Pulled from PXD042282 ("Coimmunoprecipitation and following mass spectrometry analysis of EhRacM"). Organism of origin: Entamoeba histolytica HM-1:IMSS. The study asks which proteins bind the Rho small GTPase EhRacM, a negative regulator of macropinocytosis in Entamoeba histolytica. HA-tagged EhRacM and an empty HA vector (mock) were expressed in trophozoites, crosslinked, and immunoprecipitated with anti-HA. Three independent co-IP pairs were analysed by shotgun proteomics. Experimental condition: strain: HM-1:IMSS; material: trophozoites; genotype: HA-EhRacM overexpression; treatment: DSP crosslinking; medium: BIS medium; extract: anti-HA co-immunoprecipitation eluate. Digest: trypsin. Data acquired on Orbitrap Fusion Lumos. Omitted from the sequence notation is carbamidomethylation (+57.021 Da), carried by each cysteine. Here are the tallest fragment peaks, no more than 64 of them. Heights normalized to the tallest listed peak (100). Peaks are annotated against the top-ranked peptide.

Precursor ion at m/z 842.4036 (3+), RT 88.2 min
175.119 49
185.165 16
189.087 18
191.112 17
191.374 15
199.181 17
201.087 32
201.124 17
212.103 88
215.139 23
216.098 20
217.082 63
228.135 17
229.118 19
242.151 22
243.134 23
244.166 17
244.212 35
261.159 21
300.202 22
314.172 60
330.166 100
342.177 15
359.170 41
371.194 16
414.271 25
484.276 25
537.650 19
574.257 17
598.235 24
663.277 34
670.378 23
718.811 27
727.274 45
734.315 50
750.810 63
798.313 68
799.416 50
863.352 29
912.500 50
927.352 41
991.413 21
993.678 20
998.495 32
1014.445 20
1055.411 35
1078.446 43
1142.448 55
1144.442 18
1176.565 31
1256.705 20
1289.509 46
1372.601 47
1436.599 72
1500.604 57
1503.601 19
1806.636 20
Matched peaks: 175.119 y1 +R | 598.235 y4 +M[Oxidation]M[Oxidation]E | 727.274 y5 +E | 798.313 y6 +A | 927.352 y7 +E | 1055.411 y8 +Q | 1142.448 y9 +S | 1289.509 y10 +F | 1500.604 y12 +PN | 750.810 y12(2+) | 217.082 b2 +TD | 330.166 b3 +L | 670.378 b7 | 799.416 b8 +E | 912.500 b9 +L | 663.277 y5-CH4SO | 734.315 y6-CH4SO | 863.352 y7-CH4SO | 991.413 y8-CH4SO | 1078.446 y9-CH4SO | 718.811 y12-CH4SO(2+) | 189.087 a2 | 201.087 internal-AE | 201.124 internal-DL-CO | 212.103 internal-PN | 215.139 internal-EL-CO | 216.098 internal-SQ | 229.118 internal-DL | 242.151 internal-GLA | 243.134 internal-EL | 314.172 internal-LAE | 359.170 internal-PNF | 371.194 internal-GLAE | 574.257 internal-PNFSQ
Best candidate: TDLVGLAELLPNFSQEAEM[Oxidation]M[Oxidation]ER
Assignment confidence: 99%
Chemical formula: C107H173N27O39S2
Calculated monoisotopic mass: 2524.1825 Da
Bonds covered: 14 of 21
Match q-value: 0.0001
Measured neutral mass: 2524.189 Da